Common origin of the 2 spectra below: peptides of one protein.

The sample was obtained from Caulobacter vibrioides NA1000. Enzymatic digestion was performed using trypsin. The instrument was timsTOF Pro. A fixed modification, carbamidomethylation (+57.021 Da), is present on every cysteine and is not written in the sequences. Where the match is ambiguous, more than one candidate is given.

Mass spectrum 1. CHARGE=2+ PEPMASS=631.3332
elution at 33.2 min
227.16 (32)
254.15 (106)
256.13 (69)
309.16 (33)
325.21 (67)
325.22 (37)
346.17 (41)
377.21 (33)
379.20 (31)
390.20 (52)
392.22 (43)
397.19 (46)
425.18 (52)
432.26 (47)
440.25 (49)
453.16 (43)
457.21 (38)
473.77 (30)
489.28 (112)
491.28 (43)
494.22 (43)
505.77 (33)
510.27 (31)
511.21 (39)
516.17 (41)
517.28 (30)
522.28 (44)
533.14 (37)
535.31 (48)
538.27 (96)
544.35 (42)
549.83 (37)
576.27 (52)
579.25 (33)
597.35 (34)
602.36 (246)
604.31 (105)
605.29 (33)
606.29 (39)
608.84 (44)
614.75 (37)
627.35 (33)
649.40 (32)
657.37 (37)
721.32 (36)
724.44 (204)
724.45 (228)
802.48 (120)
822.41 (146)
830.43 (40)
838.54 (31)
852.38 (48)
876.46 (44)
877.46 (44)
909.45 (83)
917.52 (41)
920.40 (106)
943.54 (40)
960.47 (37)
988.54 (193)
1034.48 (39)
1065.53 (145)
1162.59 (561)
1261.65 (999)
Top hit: VPGVSFAGDGSLR, 0.98
Ions assigned:
227.16 (32) ?
254.15 (106) b3
256.13 (69) ?
309.16 (33) ?
325.21 (67) ?
325.22 (37) ?
346.17 (41) ?
377.21 (33) ?
379.20 (31) ?
390.20 (52) ?
392.22 (43) ?
397.19 (46) ?
425.18 (52) ?
432.26 (47) y4
440.25 (49) b5
453.16 (43) ?
457.21 (38) ?
473.77 (30) ?
489.28 (112) ?
491.28 (43) ?
494.22 (43) ?
505.77 (33) ?
510.27 (31) ?
511.21 (39) ?
516.17 (41) ?
517.28 (30) ?
522.28 (44) ?
533.14 (37) ?
535.31 (48) ?
538.27 (96) ?
544.35 (42) ?
549.83 (37) ?
576.27 (52) ?
579.25 (33) ?
597.35 (34) ?
602.36 (246) ?
604.31 (105) y6
605.29 (33) ?
606.29 (39) ?
608.84 (44) ?
614.75 (37) ?
627.35 (33) ?
649.40 (32) ?
657.37 (37) ?
721.32 (36) ?
724.44 (204) ?
724.45 (228) ?
802.48 (120) ?
822.41 (146) y8
830.43 (40) ?
838.54 (31) ?
852.38 (48) ?
876.46 (44) ?
877.46 (44) ?
909.45 (83) y9
917.52 (41) ?
920.40 (106) ?
943.54 (40) ?
960.47 (37) ?
988.54 (193) ?
1034.48 (39) ?
1065.53 (145) y11
1162.59 (561) y12
1261.65 (999) precursor
Probably mixed in: SSVADSLIVASGR [z=2] - y5 489.28, y6 602.36, y8 802.48, y10 988.54

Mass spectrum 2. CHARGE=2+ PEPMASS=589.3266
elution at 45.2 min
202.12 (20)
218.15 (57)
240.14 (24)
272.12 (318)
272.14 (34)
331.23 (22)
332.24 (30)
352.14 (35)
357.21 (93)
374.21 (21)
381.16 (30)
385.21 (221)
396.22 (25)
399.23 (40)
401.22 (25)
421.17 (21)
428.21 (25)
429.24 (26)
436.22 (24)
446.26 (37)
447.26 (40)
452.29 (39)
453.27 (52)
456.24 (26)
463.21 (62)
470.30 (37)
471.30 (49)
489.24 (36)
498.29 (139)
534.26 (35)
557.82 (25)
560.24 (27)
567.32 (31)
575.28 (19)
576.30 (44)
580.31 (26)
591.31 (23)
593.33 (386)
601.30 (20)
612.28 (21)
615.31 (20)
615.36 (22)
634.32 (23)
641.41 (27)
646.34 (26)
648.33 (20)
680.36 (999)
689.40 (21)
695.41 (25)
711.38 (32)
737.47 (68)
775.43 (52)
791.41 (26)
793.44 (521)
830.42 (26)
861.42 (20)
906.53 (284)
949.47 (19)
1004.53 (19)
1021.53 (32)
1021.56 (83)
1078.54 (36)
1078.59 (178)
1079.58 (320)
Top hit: VGDLISFDLAK, 0.99
Ions assigned:
202.12 (20) ?
218.15 (57) y2
240.14 (24) ?
272.12 (318) b3
272.14 (34) ?
331.23 (22) y3
332.24 (30) ?
352.14 (35) ?
357.21 (93) a4
374.21 (21) ?
381.16 (30) ?
385.21 (221) b4
396.22 (25) ?
399.23 (40) internal GDLI
401.22 (25) ?
421.17 (21) ?
428.21 (25) ?
429.24 (26) y4-NH3
436.22 (24) ?
446.26 (37) y4
447.26 (40) ?
452.29 (39) ?
453.27 (52) ?
456.24 (26) ?
463.21 (62) ?
470.30 (37) a5
471.30 (49) ?
489.24 (36) ?
498.29 (139) b5
534.26 (35) ?
557.82 (25) ?
560.24 (27) ?
567.32 (31) b6-H2O
575.28 (19) ?
576.30 (44) y5-NH3
580.31 (26) ?
591.31 (23) ?
593.33 (386) y5
601.30 (20) ?
612.28 (21) ?
615.31 (20) ?
615.36 (22) ?
634.32 (23) ?
641.41 (27) ?
646.34 (26) ?
648.33 (20) ?
680.36 (999) y6
689.40 (21) ?
695.41 (25) ?
711.38 (32) ?
737.47 (68) ?
775.43 (52) y7-H2O
791.41 (26) ?
793.44 (521) y7
830.42 (26) ?
861.42 (20) ?
906.53 (284) y8
949.47 (19) ?
1004.53 (19) y9-NH3
1021.53 (32) ?
1021.56 (83) y9
1078.54 (36) ?
1078.59 (178) y10
1079.58 (320) ?

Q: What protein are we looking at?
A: Serine protease, peptidase family S9A (CCNA_03802, A0A0H3CD87).

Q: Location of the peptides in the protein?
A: VPGVSFAGDGSLR (98-110), VGDLISFDLAK (331-341).

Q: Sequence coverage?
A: They cover 3% of the protein, 24 of its 718 residues.